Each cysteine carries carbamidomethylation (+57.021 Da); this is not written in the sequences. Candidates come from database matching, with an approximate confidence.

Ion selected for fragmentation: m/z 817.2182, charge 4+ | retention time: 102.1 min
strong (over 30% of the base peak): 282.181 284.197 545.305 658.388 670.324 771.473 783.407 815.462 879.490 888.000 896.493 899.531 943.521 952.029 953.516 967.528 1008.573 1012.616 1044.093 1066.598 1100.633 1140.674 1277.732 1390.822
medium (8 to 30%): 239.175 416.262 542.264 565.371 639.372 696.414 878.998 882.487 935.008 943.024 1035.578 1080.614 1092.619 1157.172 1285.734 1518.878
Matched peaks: 282.181 -> int. PAL, 284.197 -> b3, 416.262 -> y3, 542.264 -> int. PALME, 545.305 -> y4, 565.371 -> b6, 639.372 -> y10^2, 658.388 -> y5, 670.324 -> int. PALMEQ, 696.414 -> b7, 771.473 -> y6, 815.462 -> y13-NH3^2, 878.998 -> y14-H2O^2, 879.490 -> y14-NH3^2, 888.000 -> y14^2, 899.531 -> y7, 943.024 -> y15-H2O^2, 943.521 -> y15-NH3^2, 952.029 -> y15^2, 953.516 -> b9, 1008.573 -> y16^2, 1012.616 -> y8, 1035.578 -> y17-NH3^2, 1044.093 -> y17^2, 1066.598 -> b10, 1100.633 -> y18^2, 1140.674 -> y9, 1157.172 -> y19^2, 1277.732 -> y10, 1285.734 -> y21^2, 1390.822 -> y11, 1518.878 -> y12
First choice: LAVPALMEQLLALQQQQIHQLQLIEQIR (high, 99%)
Chemical formula: C146H249N41O41S
Calculated monoisotopic mass: 3264.8380 Da
Mass error: +1.7 ppm
Cleavages seen: 19 of 27
Taxon: Homo sapiens

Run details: The biological source of the sample is Homo sapiens. Sample conditions: strain: U2OS; treatment: hydroxyurea; time: 24 h; extract: His10-SUMO-2 conjugate purification (denaturing). Protease for the digest: trypsin. Fragmentation by HCD.